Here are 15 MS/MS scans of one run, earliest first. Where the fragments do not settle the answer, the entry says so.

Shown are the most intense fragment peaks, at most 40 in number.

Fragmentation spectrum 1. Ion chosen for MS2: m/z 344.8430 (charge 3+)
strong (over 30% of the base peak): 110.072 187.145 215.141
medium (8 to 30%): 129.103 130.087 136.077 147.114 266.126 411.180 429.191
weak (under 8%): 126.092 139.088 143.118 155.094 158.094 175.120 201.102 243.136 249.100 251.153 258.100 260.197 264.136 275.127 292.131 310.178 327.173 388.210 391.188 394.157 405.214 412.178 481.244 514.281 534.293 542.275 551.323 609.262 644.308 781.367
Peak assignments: {"y1 +K": 147.114, "y2 +Y": 310.178, "y4 +GN": 481.244, "y5 +Y": 644.308, "y6 +H": 781.367, "y6 2+": 391.188, "b2 +LH": 251.153, "b3 +H": 388.210, "y1-H2O": 129.103, "y1-NH3": 130.087, "imm H": 110.072, "imm Y": 136.077}
Peptide: LHHYGNYK at M+1 - 0.99
Share of listed intensity explained: 36%; Order not fixed by the main ion series: L1-H2, G5-N6

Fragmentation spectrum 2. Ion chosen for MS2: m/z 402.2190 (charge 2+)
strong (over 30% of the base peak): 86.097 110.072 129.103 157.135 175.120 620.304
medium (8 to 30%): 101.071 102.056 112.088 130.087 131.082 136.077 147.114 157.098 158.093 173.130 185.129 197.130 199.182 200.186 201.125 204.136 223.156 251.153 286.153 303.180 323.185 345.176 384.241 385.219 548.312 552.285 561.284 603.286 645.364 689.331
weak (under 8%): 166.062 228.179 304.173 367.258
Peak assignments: {"y1 +K": 147.114, "y2 +G": 204.136, "y5 +ANY": 552.285, "y6 +H": 689.331, "y6 2+": 345.176, "b2 +LH": 251.153, "y1-H2O": 129.103, "y1-NH3": 130.087, "a2": 223.156, "imm L/I": 86.097, "imm H": 110.072, "imm Y": 136.077}
Peptide: LHANYGK at M+1 - 0.95
Share of listed intensity explained: 42%; Order not fixed by the main ion series: A3-Y5

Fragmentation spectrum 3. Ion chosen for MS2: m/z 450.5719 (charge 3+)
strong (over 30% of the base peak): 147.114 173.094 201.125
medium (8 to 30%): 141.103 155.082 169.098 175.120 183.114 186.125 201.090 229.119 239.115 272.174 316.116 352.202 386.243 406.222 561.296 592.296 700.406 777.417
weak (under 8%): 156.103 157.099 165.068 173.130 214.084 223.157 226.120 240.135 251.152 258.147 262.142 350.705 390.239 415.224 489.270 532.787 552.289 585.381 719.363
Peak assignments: {"y1 +K": 147.114, "y2 +D": 262.142, "y3 +K": 390.239, "y5 +SD": 592.296, "y6 +K(+57.02)": 777.417, "y8 2+ +SI": 489.270, "y9 2+ +S": 532.787, "y10 2+ +G": 561.296, "b2 +DL": 229.119, "y10-H2O 2+": 552.289, "a2": 201.125, "a3": 258.147, "internal SIK(+57.02)": 386.243}
Peptide: DLGSSIK(+57.02)SDKDK - 0.75; else anything else - 0.25

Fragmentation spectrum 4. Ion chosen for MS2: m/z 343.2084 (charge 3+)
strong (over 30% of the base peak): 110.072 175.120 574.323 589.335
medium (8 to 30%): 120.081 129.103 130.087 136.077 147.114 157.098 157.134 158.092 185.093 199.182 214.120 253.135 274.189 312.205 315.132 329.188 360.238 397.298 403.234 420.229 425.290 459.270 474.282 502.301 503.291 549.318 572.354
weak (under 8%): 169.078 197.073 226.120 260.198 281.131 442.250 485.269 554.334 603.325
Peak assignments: {"y1 +R": 175.120, "y3 +GK": 360.238, "y4 +N": 474.282, "y5 +E": 603.325, "b2 +(+42.01)-RL": 312.205, "b3 +I": 425.290, "b4 +E": 554.334, "y1-NH3": 158.092, "a3": 397.298}
Peptide: (+42.01)-RLIENGKR - 0.75; else anything else - 0.25

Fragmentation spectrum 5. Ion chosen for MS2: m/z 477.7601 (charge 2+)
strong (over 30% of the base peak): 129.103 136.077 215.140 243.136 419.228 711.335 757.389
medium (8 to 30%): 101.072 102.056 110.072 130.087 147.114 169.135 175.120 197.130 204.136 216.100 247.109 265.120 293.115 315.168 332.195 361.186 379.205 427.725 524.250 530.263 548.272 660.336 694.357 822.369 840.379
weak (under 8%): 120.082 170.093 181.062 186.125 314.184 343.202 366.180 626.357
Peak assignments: {"y1 +R": 175.120, "y3 +GE": 361.186, "y6 +AVE": 660.336, "y7 +P": 757.389, "y8 2+ +P": 427.725, "b2 +VP": 197.130, "a2": 169.135, "imm E": 102.056}
Peptide: VPPAVEGER at M+1 - 0.99
Share of listed intensity explained: 22%; Order not fixed by the main ion series: A4-E6, G7-E8

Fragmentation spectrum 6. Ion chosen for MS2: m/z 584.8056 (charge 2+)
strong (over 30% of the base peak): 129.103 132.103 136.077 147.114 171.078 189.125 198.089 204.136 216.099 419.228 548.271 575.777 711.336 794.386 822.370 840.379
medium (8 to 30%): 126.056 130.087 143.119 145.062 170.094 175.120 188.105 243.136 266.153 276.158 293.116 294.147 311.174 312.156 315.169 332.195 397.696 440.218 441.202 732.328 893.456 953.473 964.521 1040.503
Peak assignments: {"y1 +L": 132.103, "y2 +G": 189.125, "y3 +S": 276.158, "y11": 1040.503, "b8": 794.386, "b8 2+": 397.696, "b9 +V": 893.456}
Peptide: KAVGHDGEVSGL - 0.90
Share of listed intensity explained: 16%; Order not fixed by the main ion series: A2-E8

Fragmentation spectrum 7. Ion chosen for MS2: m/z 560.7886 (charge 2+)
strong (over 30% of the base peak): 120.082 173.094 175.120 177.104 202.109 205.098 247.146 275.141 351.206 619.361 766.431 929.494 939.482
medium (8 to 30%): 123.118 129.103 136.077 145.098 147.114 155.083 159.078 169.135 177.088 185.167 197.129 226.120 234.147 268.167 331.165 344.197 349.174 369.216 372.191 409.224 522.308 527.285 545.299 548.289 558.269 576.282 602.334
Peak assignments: {"y2 +AS": 177.088, "y4 +AT": 349.174, "y6 +PV": 545.299, "b2 +GF": 205.098, "b7": 576.282, "y2-H2O": 159.078, "y4-H2O": 331.165, "y6-H2O": 527.285, "b7-H2O": 558.269, "a2": 177.104, "a7": 548.289, "internal GLP": 268.167, "internal PVAT": 369.216, "imm F": 120.082}
Peptide: GFSGGGLPVATAS - 0.85; else anything else - 0.15
Share of listed intensity explained: 32%; Order not fixed by the main ion series: G1-F2, S3-L7, P8-V9, A10-T11, A12-S13

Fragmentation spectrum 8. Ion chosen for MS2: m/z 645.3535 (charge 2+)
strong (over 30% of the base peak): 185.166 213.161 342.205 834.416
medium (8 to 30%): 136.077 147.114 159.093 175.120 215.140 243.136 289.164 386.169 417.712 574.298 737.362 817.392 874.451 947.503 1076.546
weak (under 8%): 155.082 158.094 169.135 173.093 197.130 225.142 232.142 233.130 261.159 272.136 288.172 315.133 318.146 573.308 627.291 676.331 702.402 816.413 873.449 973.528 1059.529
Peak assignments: {"y1 +R": 175.120, "y2 +N": 289.164, "y5 +GVE": 574.298, "y6 +Y": 737.362, "y7 +P": 834.416, "y7 2+": 417.712, "y8 +L": 947.503, "y9 +E": 1076.546, "b2 +VI": 213.161, "b3 +E": 342.205, "y1-NH3": 158.094, "y2-NH3": 272.136, "y7-H2O": 816.413, "y7-NH3": 817.392, "a2": 185.166, "internal IE-CO": 215.140, "internal IE": 243.136, "internal PYG": 318.146, "imm Y": 136.077}
Peptide: VIELPYGVENR at M+1 - 0.99
Share of listed intensity explained: 77%; Order not fixed by the main ion series: V1-I2, G7-E9

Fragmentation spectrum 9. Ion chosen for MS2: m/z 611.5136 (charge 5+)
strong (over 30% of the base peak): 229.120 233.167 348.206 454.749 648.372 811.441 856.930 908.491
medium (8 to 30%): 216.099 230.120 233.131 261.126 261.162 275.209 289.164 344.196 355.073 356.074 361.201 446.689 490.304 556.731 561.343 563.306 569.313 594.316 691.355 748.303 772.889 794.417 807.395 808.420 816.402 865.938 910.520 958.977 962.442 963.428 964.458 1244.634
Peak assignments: {"y2 +KK": 275.209, "y4 +SQ": 490.304, "y5 +A": 561.343, "y6 +S": 648.372, "y7 +Y": 811.441, "y8 +P": 908.491, "y8 2+": 454.749, "b2 +VE": 229.120, "y7-NH3": 794.417, "internal SQ": 216.099, "internal PY-CO": 233.131, "internal PY": 261.126, "internal SQK": 344.196, "internal PLH": 348.206}
Peptide: VEPLHPDQDQTLVHYSVWPYSASQKK at M+1 - 0.90
Share of listed intensity explained: 50%; Order not fixed by the main ion series: V1-E2, P3-W18, S23-Q24

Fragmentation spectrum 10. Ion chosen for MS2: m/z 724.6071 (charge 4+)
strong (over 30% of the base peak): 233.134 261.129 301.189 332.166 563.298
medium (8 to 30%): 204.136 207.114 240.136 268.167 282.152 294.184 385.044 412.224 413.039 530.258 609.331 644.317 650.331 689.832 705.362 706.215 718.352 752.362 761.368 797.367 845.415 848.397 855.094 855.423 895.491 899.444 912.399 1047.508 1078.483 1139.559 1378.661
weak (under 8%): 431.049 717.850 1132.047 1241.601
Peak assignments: {"y2 +GK": 204.136, "y3 +P": 301.189, "y7": 705.362, "y9 +GH": 899.444, "y13": 1378.661, "y13 2+": 689.832, "y22 3+": 855.423, "b2 +M(+15.99)I": 261.129, "b3 +A": 332.166, "b10": 1241.601, "y4-H2O": 412.224, "b3-CH4SO": 268.167, "a2": 233.134}
Peptide: M(+15.99)IAPTSK(+58.01)FYQYIHDQVGHGAFEPGK - 0.35; else anything else - 0.65

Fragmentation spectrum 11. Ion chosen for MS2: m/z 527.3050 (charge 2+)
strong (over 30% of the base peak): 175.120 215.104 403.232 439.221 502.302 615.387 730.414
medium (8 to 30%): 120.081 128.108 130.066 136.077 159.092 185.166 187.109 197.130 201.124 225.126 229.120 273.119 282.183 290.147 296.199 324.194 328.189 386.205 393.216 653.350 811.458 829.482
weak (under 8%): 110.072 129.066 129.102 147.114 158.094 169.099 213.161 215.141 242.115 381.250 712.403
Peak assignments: {"y1 +R": 175.120, "y2 +D": 290.147, "y3 +L": 403.232, "y4 +V": 502.302, "y5 +L": 615.387, "y6 +D": 730.414, "y7 +V": 829.482, "b2 +(-18.01)-EI": 225.126, "b3 +V": 324.194, "b4 +D": 439.221, "y1-NH3": 158.094, "y2-NH3": 273.119, "y3-NH3": 386.205, "y6-H2O": 712.403, "a2": 197.130, "a3": 296.199, "internal IV-CO": 185.166, "internal VD-CO": 187.109, "internal DL-CO": 201.124, "internal IV": 213.161, "internal VD": 215.104, "internal DL": 229.120, "internal IVD": 328.189}
Peptide: (-18.01)-EIVDLVLDR - 0.75; else anything else - 0.25

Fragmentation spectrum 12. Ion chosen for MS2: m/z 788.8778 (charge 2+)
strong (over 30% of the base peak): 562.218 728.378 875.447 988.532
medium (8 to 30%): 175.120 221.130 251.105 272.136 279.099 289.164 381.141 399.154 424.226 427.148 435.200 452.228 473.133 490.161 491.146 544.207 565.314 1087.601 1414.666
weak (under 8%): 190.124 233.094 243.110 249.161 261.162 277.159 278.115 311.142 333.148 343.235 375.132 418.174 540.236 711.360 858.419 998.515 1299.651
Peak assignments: {"y1 +R": 175.120, "y2 +N": 289.164, "y3 +Y": 452.228, "y4 +I": 565.314, "y5 +Y": 728.378, "y6 +F": 875.447, "y7 +L": 988.532, "y8 +V": 1087.601, "b2 +YD": 279.099, "b4 +ND(-18.01)": 490.161, "y2-NH3": 272.136, "y3-NH3": 435.200, "y6-NH3": 858.419, "b3-H2O": 375.132, "b4-NH3": 473.133, "a2": 251.105, "internal YI-CO": 249.161, "internal LF": 261.162, "internal YI": 277.159, "internal YN": 278.115, "internal FY": 311.142, "internal LFY": 424.226}
Peptide: YDND(-18.01)VLFYIYNR - 0.50; else YD(-18.01)NDVLFYIYNR - 0.30; else anything else - 0.20
The site of the modification is ambiguous.

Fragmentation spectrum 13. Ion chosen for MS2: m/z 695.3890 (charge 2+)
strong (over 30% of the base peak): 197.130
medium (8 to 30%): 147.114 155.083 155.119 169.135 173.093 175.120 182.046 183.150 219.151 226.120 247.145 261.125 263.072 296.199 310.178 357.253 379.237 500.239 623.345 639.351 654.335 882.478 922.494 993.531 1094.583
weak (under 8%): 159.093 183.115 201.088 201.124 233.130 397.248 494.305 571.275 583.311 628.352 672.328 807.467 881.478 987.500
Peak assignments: {"y1 +K": 147.114, "y2 +Y": 310.178, "y4 +AI": 494.305, "y5 +E": 623.345, "y7 +AI": 807.467, "y8 +D": 922.494, "y9 +A": 993.531, "y10 +T": 1094.583, "b2 +(+26.02)-LG": 197.130, "b3 +V": 296.199, "b4 +T": 397.248, "b6 +AD": 583.311, "b4-H2O": 379.237, "a2": 169.135, "internal TA-H2O": 155.083, "internal TA": 173.093, "internal VT-H2O": 183.115, "internal EA": 201.088, "internal VT": 201.124}
Peptide: (+26.02)-LGVTADAIEAIYK - 0.85; else anything else - 0.15
Share of listed intensity explained: 61%; Order not fixed by the main ion series: L1-G2, A7-I8, A10-I11

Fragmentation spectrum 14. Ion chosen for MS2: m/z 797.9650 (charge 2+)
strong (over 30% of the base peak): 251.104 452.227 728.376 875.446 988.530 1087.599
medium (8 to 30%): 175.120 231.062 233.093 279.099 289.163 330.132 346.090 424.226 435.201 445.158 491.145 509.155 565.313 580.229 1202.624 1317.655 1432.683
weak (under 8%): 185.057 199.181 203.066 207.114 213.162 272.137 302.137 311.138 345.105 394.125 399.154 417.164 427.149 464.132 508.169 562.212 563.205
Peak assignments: {"y1 +R": 175.120, "a2": 199.181}
Peptide: LIMAGNFVK(+57.02)LIYR - 0.15; else (+57.02)-LIMAGNFVKLIYR - 0.10; else LIM(+57.02)AGNFVKLIYR - 0.05; else anything else - 0.70
The site of the modification is ambiguous.

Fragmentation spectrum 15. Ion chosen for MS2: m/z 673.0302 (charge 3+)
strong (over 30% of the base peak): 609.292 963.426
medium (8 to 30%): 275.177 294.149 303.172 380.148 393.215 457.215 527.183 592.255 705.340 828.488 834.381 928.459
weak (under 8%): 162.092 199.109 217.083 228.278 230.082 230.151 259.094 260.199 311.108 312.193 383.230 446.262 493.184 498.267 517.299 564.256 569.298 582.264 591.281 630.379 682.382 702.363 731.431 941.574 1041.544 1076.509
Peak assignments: {"y2 +LK": 260.199, "y4 +AD": 446.262, "y5 +A": 517.299, "y6 +L": 630.379, "y7 +T": 731.431, "y8 +P": 828.488, "y9 +L": 941.574, "b4": 493.184, "b5 +V": 592.255, "b6 +L": 705.340, "b7 +E": 834.381, "b8 +E": 963.426, "b9 +I": 1076.509, "a5": 564.256, "internal LPT": 312.193, "internal PTLA": 383.230, "internal PTLAAD": 569.298}
Peptide: HDAFVLEEILPTLAADLK + a sodium ion in place of a proton (+21.982 Da) (site open) - 0.90

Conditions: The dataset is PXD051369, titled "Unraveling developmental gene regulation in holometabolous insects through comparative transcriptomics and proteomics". The sample was sourced from Bombyx mori. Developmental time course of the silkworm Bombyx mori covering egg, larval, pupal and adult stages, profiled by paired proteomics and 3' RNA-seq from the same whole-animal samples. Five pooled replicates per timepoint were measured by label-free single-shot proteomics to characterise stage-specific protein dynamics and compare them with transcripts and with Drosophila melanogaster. The sample: material: whole animal; time: egg, freshly laid (white); stage: egg. The enzyme used for digestion was trypsin. Instrument = Orbitrap Exploris 480; fragmentation = HCD.